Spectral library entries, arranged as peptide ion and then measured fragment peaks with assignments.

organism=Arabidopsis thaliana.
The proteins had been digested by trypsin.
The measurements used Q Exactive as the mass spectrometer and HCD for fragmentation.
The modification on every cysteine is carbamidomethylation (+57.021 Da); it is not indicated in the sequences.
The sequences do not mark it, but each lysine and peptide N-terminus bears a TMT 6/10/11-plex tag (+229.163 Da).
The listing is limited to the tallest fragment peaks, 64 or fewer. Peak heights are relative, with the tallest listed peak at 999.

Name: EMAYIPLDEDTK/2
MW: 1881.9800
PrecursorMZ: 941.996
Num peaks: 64
104.775 54
104.782 39
173.454 471
176.159 70
230.145 39
230.170 577 tag ion
248.178 64
308.944 39
331.216 133 a1
359.213 326 b1
376.278 188 y1
391.667 41
477.323 527 y2
490.252 225 b2
533.295 109 a3
555.271 41
561.289 501 b3
564.283 44
592.345 64 y3
696.354 113 a4
697.360 134 y10²⁺
721.392 182 y4
723.384 80
724.352 656 b4
725.357 768
742.377 41
810.451 79
817.413 39
827.254 46
836.416 62 y5
837.434 453 b5
838.253 52
838.437 621
889.433 62
922.503 68
933.490 63 precursor-NH3²⁺
933.995 108 precursor-NH3²⁺ M+1
949.518 43 y6
976.999 49
1029.544 41 b7-H2O
1046.557 595 y7
1047.557 999 b7
1113.608 40
1136.048 43
1159.351 43
1159.639 93 y8
1160.641 144
1161.650 160
1162.617 41 b8
1163.597 64
1164.586 79
1323.689 73
1324.689 100
1350.134 43
1395.729 68
1407.665 46
1408.675 122
1409.655 62
1526.808 57
1527.766 55
1555.575 40
1726.853 104
1727.864 199
1730.859 75
Conf.: 99%

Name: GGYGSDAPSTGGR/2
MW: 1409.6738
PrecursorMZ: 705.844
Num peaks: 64
110.071 349
158.091 89 y1-NH3
173.457 222
175.117 180 y1
230.170 492 tag ion
248.181 560
267.109 88
272.133 83 y3-NH3
287.189 100 b1
344.211 110 b2
376.273 74
378.710 219
390.207 76 y4
479.278 82 a3
490.320 216
507.274 73 b3
511.784 84
514.256 72
557.265 105 y6-NH3
574.297 81 y6
575.293 72
576.982 91
600.675 71
610.011 96
619.360 343
643.033 101
645.331 933 y7
650.383 65
673.349 409
683.837 63
684.348 86
686.023 114
691.366 58
691.685 80
692.020 97
694.359 62
696.838 124 precursor-H2O²⁺
700.360 93
756.421 224
766.355 999 b6
777.406 62
785.927 79
836.435 61
837.392 418 b7
858.472 58
864.466 81
864.960 191
888.150 76
888.470 88
899.471 69
900.514 200
904.412 110 y10
914.501 327
949.477 67
956.488 71
964.027 136
1021.462 87 b9
1181.518 80
1235.542 77
1236.528 98
1237.514 61
1252.559 170
1253.555 491
1256.549 255
Conf.: 99%

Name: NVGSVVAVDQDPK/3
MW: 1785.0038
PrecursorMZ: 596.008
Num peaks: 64
110.070 72
136.075 40
143.117 48 internal-VA-CO
171.111 45 internal-VA
173.456 131
175.118 65
187.143 72
215.138 39
227.065 31
230.170 275 tag ion
237.166 63 y2²⁺
244.091 64 internal-DQ
248.181 124
334.699 35
342.091 43
343.156 33
343.254 34
343.704 30
344.210 31 b1
349.243 30
359.120 42 internal-DQD
365.238 39
376.276 245 y1
393.237 62
433.290 31
443.280 27 b2
472.325 38
473.328 999 y2
481.317 31
500.300 35 b3
563.368 40
564.304 222
564.815 84
567.295 51
569.323 72 b4-H2O
573.814 42
574.330 38
576.382 28
587.333 251 b4
588.346 154 y3
602.311 79
658.411 90 a5
664.378 90
666.364 55
686.403 569 b5
699.393 69 y4-NH3
710.445 42
716.417 63 y4
717.400 31
775.412 37
785.471 324 b6
792.433 27
793.423 98
803.477 28
831.437 92 y5
847.510 30
856.507 286 b7
906.510 34
931.512 31
955.574 38 b8
1031.626 51
1032.608 82
1034.600 72
1070.594 31 b9
Conf.: 99%